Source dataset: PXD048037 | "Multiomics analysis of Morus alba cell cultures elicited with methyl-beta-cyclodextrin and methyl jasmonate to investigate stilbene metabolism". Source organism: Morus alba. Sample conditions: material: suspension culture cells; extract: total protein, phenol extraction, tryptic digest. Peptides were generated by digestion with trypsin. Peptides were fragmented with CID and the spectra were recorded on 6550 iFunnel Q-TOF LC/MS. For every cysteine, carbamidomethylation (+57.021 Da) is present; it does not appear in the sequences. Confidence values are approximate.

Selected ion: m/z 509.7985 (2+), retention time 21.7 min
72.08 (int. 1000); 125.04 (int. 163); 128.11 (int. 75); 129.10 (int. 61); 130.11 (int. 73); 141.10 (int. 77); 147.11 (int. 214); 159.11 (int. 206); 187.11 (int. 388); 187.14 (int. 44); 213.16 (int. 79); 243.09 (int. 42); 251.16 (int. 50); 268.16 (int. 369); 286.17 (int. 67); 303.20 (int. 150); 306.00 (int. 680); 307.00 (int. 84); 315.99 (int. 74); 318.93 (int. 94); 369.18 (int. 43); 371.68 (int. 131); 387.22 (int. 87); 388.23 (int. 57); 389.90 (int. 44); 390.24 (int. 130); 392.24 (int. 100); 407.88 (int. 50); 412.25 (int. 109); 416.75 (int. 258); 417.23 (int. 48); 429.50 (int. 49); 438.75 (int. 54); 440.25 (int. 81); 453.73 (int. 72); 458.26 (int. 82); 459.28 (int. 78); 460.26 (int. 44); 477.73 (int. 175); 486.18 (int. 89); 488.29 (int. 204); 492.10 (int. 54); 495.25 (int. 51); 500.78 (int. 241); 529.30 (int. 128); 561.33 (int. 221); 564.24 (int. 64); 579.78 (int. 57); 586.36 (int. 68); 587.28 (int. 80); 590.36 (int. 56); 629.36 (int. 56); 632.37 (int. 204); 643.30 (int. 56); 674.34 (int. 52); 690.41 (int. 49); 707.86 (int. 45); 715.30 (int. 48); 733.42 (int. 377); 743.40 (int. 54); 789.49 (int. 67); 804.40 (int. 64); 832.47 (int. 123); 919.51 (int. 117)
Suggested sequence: VSVTAK[+43.0058]SGVK
Posterior probability: 0.90
Modified residues: carbamylation on K6
Elemental formula: C43H79N13O15
Matched intensity: 53%
Residues the ladder does not order: G8-V9
What each peak is:
- V immonium, 72.08
- y1-H2O, 129.10
- y1, 147.11
- a2, 159.11
- b2, 187.11
- b3-H2O, 268.16
- y3, 303.20
- b4, 387.22
- y4, 390.24
- y8(2+), 416.75
- b5-H2O, 440.25
- b5, 458.26
- y9(2+), 460.26
- p-H2O(2+), 500.78
- y5, 561.33
- b6, 629.36
- y6, 632.37
- y7, 733.42
- y8, 832.47
- y9, 919.51